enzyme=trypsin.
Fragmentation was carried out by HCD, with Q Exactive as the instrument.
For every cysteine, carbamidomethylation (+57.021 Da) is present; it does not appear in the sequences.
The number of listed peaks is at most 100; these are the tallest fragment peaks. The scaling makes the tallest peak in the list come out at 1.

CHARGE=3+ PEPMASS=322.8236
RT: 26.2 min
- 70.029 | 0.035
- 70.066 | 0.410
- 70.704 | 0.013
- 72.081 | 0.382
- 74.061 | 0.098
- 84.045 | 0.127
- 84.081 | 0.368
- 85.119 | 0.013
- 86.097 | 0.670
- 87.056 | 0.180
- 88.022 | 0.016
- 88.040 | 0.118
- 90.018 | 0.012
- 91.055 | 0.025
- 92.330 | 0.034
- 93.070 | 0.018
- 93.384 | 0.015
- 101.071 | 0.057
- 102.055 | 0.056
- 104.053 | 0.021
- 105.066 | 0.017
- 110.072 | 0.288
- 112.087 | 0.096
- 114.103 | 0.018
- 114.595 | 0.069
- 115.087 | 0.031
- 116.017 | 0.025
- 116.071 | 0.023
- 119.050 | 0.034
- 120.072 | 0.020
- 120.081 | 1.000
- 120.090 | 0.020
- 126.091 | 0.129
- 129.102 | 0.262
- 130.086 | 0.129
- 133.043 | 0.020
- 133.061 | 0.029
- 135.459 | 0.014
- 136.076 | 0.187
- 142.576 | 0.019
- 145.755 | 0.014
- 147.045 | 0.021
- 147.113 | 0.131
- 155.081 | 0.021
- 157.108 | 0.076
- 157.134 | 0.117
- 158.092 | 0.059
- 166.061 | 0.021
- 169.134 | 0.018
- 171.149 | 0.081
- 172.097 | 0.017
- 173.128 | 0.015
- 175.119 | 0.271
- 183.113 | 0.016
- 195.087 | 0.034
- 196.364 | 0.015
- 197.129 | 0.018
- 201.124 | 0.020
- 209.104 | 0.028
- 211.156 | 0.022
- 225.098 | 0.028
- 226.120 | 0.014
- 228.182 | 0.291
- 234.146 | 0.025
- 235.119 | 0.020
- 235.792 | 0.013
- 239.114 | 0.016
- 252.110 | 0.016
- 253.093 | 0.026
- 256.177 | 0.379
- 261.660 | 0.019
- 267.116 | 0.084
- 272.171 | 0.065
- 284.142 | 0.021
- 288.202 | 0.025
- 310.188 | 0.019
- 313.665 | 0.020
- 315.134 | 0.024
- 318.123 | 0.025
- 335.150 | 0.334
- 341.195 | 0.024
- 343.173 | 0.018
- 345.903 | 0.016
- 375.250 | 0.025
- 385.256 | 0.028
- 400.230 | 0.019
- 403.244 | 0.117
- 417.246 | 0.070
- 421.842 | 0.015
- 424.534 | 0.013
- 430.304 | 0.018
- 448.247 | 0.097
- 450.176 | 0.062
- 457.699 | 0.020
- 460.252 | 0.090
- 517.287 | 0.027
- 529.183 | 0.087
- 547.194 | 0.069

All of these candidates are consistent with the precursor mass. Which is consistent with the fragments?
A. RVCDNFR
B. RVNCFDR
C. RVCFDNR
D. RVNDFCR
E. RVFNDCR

Candidate E.

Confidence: 95%
Annotated peaks:
mz,ion
72.08,V immonium
87.06,N immonium
88.04,D immonium
112.09,R-NH3 immonium
120.08,b2-NH3++
133.04,C(cam) immonium
157.11,y1-H2O
158.09,y1-NH3
175.12,y1
228.18,a2
256.18,b2
318.12,y2-NH3
335.15,y2
375.25,a3
403.24,b3
450.18,y3
517.29,b4
547.19,y4-NH3